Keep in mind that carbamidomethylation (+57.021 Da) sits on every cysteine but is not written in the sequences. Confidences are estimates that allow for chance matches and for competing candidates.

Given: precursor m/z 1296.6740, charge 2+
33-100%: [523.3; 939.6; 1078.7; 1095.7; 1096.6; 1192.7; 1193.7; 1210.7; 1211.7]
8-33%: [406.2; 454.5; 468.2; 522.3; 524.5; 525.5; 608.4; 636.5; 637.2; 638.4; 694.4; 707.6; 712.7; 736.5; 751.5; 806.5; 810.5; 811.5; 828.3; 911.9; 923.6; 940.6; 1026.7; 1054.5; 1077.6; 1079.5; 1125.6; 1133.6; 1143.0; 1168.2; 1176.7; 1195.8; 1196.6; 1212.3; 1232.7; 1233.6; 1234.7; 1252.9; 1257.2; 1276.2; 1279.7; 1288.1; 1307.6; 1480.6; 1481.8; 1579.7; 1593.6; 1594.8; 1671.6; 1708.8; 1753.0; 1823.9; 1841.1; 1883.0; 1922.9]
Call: SVPSAVLVAVNTEDDREVSQHIAR
Assignment confidence: 0.90
Elemental formula: C109H182N34O39
Theoretical neutral mass: 2591.3303 Da
Mass error: +1.2 ppm
Matched intensity: 52%
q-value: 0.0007
Observed mass: 2591.333 Da
Stretches of unproven order: S1-V6, L7-V10, N11-D14, V18-R24
What each peak is: 810.5 is y7, 939.6 is y8, 1095.7 is y9, 1210.7 is y10, 1026.7 is y18^2, 923.6 is b10, 694.4 is y6-NH3, 1077.6 is y9-H2O, 1078.7 is y9-NH3, 1192.7 is y10-H2O, 1307.6 is y11-H2O, 523.3 is b6-H2O, 636.5 is b7-H2O, 806.5 is b9-H2O, 1480.6 is b15-NH3, 811.5 is y7 M+1, 940.6 is y8 M+1, 1079.5 is y9-NH3 M+1, 1096.6 is y9 M+1, 1193.7 is y10-H2O M+1, 1211.7 is y10 M+1, 1481.8 is b15-NH3 M+1

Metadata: The sample originates from Cutibacterium granulosum DSM 20700. The protease used was trypsin. MS2 spectra: CID, acquired on Orbitrap Fusion Lumos. MS2 resolution: low (0.5 m/z tolerance).